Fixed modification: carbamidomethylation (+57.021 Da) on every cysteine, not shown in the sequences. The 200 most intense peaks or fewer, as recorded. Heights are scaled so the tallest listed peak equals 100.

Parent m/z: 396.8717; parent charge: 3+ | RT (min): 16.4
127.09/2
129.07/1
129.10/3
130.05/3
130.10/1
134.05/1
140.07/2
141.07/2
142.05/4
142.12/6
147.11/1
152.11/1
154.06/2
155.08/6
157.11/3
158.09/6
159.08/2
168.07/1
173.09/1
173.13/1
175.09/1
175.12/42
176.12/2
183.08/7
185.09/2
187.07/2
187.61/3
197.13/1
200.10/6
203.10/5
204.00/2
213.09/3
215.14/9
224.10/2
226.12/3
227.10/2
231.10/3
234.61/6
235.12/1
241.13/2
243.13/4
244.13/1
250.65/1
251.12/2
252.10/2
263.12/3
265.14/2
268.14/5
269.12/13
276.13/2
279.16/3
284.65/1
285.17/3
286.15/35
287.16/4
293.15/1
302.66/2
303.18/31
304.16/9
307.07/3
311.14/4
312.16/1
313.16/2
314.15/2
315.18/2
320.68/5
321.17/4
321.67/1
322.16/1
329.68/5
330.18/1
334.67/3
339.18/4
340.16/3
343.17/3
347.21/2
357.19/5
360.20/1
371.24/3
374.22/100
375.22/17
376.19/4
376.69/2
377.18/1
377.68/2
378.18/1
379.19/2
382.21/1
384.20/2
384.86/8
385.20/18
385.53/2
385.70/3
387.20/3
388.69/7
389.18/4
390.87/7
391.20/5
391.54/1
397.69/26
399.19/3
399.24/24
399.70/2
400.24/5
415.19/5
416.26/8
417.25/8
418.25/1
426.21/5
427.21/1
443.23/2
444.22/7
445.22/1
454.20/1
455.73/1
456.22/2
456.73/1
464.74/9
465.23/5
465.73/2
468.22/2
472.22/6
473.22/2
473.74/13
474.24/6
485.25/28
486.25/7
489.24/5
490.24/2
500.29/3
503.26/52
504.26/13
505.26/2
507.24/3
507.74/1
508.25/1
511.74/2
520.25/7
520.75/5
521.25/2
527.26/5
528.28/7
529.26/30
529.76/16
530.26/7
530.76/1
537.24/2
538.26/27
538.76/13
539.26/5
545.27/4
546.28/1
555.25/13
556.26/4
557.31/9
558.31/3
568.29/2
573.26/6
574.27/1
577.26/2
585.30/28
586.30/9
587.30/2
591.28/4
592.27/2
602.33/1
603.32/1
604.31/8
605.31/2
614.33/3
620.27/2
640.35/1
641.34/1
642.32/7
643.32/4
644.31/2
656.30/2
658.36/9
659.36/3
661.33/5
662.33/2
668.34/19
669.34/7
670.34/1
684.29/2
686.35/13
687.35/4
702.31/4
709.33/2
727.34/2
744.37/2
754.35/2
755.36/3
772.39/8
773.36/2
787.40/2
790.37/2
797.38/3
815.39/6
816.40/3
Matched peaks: y3 374.22, y4 503.26, y1 175.12, y2-NH3 286.15, y2 303.18, y9-H2O^2 529.26, y4-H2O 485.25, b5 585.30, y9^2 538.26, b3 399.24, b6-H2O 668.34, y3+i 375.22, y9-H2O^2+i 529.76, b6 686.35, y9^2+i 538.76, y4+i 504.26, y8^2 473.74, a6 658.36, b5+i 586.30, a2 215.14, a5 557.31, y8-H2O^2 464.74, y5 604.31, b4 528.28, b6-H2O+i 669.34, y9-H2O^2+2i 530.26, int(RQ(deam)GT) 444.22, precursor-H2O^3 390.87, y4-H2O+i 486.25, y1-NH3 158.09, y8^2+i 474.24, int(AQ) 200.10, b7 815.39, int(ERQ(deam)G) 472.22, y8-H2O^2+i 465.23, b3+i 400.24, precursor-H2O^3+i 391.20, int(TE-CO) 203.10, y3-NH3 357.19, y6 661.33, y9^2+2i 539.26, int(ERQ(deam)) 415.19, y6-H2O 643.32, b2 243.13, b6+i 687.35, y2-NH3+i 287.16, y3^2 187.61, int(TE) 231.10, a4 500.29, b6-H2O^2 334.67, y1-H2O 157.11, b7-H2O^2 399.19, a5+i 558.31, y2-H2O 285.17, b7-H2O 797.38, int(RQ(deam)G) 343.17, a6+i 659.36, a3 371.24, int(TE-H2O) 213.09, b7+i 816.40, y1+i 176.12, y5+i 605.31, y7 790.37, int(GT-H2O) 141.07, int(GT) 159.08, int(Q(deam)G) 187.07, a7 787.40, y4+2i 505.26, b5+2i 587.30, y6+i 662.33, y6-H2O+i 644.31, y5^2 302.66, b7-H2O^2+i 399.70, int(ERQ(deam)G)+i 473.22, b6-H2O+2i 670.34, y6-H2O^2 322.16, precursor-H2O^3+2i 391.54, y9-H2O^2+3i 530.76, int(RQ(deam)GT)+i 445.22, b5^2 293.15, b3-NH3 382.21
First choice: LERQ(deam)GTEAQR
Estimated probability: 99%
Modified residues: deamidation on Q4
Molecular formula: C47H81N17O19
Calculated mass: 1187.5895 Da
Cleavages seen: 9 of 9
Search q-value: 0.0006
Protein: Filensin (BFSP1, Q12934)
Location: 109-118
Measured neutral mass: 1187.593 Da
Order taken from the database: none

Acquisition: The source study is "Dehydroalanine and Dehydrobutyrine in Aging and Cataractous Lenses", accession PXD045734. The sample was obtained from Homo sapiens. Experimental condition: material: lens fiber cells; extract: urea-insoluble fraction; lens region: inner nucleus. Digestion was done with trypsin. Peptides were fragmented with HCD and the spectra were recorded on Q Exactive.